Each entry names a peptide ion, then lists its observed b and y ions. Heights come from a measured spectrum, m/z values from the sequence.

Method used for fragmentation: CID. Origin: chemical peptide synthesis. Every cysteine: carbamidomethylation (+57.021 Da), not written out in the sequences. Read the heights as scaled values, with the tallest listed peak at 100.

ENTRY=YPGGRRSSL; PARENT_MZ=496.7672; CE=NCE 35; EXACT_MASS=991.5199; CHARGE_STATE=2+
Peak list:
m/z=219.134 y=4 label=y2
m/z=261.123 y=13 label=b2
m/z=306.166 y=4 label=y3
m/z=318.145 y=4 label=b3
m/z=338.198 y=5 label=y6++
m/z=344.188 y=31 label=b6++
m/z=366.709 y=24 label=y7++
m/z=375.166 y=4 label=b4
m/z=387.704 y=31 label=b7++
m/z=415.236 y=58 label=y8++
m/z=431.220 y=100 label=b8++
m/z=462.267 y=15 label=y4
m/z=531.267 y=5 label=b5
m/z=687.369 y=4 label=b6
m/z=732.411 y=9 label=y7
m/z=829.464 y=4 label=y8
//

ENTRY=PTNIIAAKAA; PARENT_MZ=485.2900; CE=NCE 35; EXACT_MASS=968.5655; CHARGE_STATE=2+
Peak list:
m/z=161.092 y=5 label=y2
m/z=199.108 y=12 label=b2
m/z=272.676 y=1 label=y6++
m/z=289.187 y=12 label=y3
m/z=313.151 y=16 label=b3
m/z=329.218 y=2 label=y7++
m/z=360.224 y=13 label=y4
m/z=386.240 y=6 label=y8++
m/z=405.248 y=7 label=b8++
m/z=426.235 y=59 label=b4
m/z=431.261 y=61 label=y5
m/z=436.764 y=3 label=y9++
m/z=440.766 y=100 label=b9++
m/z=539.319 y=18 label=b5
m/z=544.345 y=58 label=y6
m/z=610.356 y=16 label=b6
m/z=657.429 y=9 label=y7
m/z=681.393 y=22 label=b7
m/z=771.472 y=26 label=y8
m/z=809.488 y=15 label=b8
m/z=872.520 y=7 label=y9
m/z=880.525 y=2 label=b9
//

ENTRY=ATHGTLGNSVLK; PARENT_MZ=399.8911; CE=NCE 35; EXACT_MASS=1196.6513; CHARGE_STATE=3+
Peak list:
m/z=130.602 y=3 label=y2++
m/z=147.113 y=12 label=y1
m/z=173.092 y=2 label=b2
m/z=223.652 y=5 label=y4++
m/z=234.614 y=2 label=b5++
m/z=260.197 y=25 label=y2
m/z=280.674 y=17 label=y5++
m/z=291.156 y=22 label=b6++
m/z=309.184 y=23 label=y6++
m/z=319.666 y=8 label=b7++
m/z=359.265 y=42 label=y3
m/z=365.727 y=22 label=y7++
m/z=367.172 y=12 label=b4
m/z=376.688 y=14 label=b8++
m/z=420.204 y=14 label=b9++
m/z=446.297 y=55 label=y4
m/z=468.220 y=17 label=b5
m/z=469.738 y=9 label=b10++
m/z=513.291 y=5 label=y10++
m/z=526.280 y=11 label=b11++
m/z=560.340 y=43 label=y5
m/z=563.814 y=15 label=y11++
m/z=581.304 y=32 label=b6
m/z=617.362 y=100 label=y6
m/z=638.326 y=15 label=b7
m/z=730.446 y=3 label=y7
m/z=752.369 y=5 label=b8
m/z=938.469 y=3 label=b10
//

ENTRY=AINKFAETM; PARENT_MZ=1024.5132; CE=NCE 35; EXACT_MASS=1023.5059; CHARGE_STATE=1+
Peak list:
m/z=299.171 y=2 label=b3
m/z=427.266 y=14 label=b4
m/z=574.335 y=43 label=b5
m/z=598.254 y=5 label=y5
m/z=645.372 y=46 label=b6
m/z=726.349 y=23 label=y6
m/z=774.414 y=100 label=b7
m/z=840.392 y=34 label=y7
m/z=875.462 y=95 label=b8
//

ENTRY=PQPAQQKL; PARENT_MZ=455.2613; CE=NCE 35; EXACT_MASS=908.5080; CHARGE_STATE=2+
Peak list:
m/z=226.119 y=43 label=b2
m/z=260.197 y=2 label=y2
m/z=342.706 y=1 label=y6++
m/z=388.255 y=2 label=y3
m/z=389.714 y=3 label=b7++
m/z=394.208 y=1 label=b4
m/z=406.735 y=1 label=y7++
m/z=522.267 y=3 label=b5
m/z=650.326 y=6 label=b6
m/z=684.404 y=100 label=y6
m/z=778.421 y=2 label=b7
//

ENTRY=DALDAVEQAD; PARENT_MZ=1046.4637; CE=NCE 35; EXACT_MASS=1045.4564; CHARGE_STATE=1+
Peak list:
m/z=462.183 y=2 label=y4
m/z=486.219 y=3 label=b5
m/z=561.251 y=2 label=y5
m/z=585.288 y=18 label=b6
m/z=714.330 y=16 label=b7
m/z=747.316 y=3 label=y7
m/z=842.389 y=30 label=b8
m/z=860.400 y=4 label=y8
m/z=913.426 y=100 label=b9
m/z=931.437 y=2 label=y9
//

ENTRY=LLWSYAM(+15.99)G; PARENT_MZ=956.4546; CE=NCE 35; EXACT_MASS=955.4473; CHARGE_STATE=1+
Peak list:
m/z=294.112 y=6 label=y3
m/z=413.255 y=5 label=b3
m/z=457.175 y=23 label=y4
m/z=500.287 y=7 label=b4
m/z=544.207 y=44 label=y5
m/z=663.350 y=35 label=b5
m/z=730.286 y=94 label=y6
m/z=734.387 y=78 label=b6
m/z=843.371 y=3 label=y7
m/z=881.423 y=100 label=b7
//

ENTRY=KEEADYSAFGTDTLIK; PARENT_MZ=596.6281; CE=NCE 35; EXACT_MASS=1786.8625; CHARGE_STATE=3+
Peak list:
m/z=187.144 y=1 label=y3++
m/z=258.145 y=2 label=b2
m/z=260.197 y=5 label=y2
m/z=345.705 y=2 label=y6++
m/z=368.661 y=2 label=b6++
m/z=373.281 y=2 label=y3
m/z=374.216 y=3 label=y7++
m/z=387.187 y=3 label=b3
m/z=412.177 y=12 label=b7++
m/z=447.750 y=42 label=y8++
m/z=458.225 y=4 label=b4
m/z=474.329 y=18 label=y4
m/z=483.269 y=12 label=y9++
m/z=521.230 y=77 label=b9++
m/z=526.785 y=5 label=y10++
m/z=549.741 y=27 label=b10++
m/z=573.251 y=11 label=b5
m/z=589.356 y=14 label=y5
m/z=608.316 y=3 label=y11++
m/z=657.778 y=6 label=b12++
m/z=690.403 y=22 label=y6
m/z=701.348 y=4 label=y13++
m/z=708.302 y=5 label=b13++
m/z=736.315 y=10 label=b6
m/z=747.425 y=80 label=y7
m/z=764.844 y=10 label=b14++
m/z=765.870 y=13 label=y14++
m/z=821.386 y=62 label=b15++
m/z=823.347 y=21 label=b7
m/z=830.391 y=2 label=y15++
m/z=894.384 y=100 label=b8
m/z=965.530 y=3 label=y9
m/z=1041.452 y=4 label=b9
//

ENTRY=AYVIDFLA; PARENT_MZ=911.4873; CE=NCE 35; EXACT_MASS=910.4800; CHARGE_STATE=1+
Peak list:
m/z=334.176 y=2 label=b3
m/z=447.260 y=2 label=b4
m/z=562.287 y=3 label=b5
m/z=578.318 y=3 label=y5
m/z=677.387 y=2 label=y6
m/z=709.356 y=49 label=b6
m/z=822.440 y=100 label=b7
//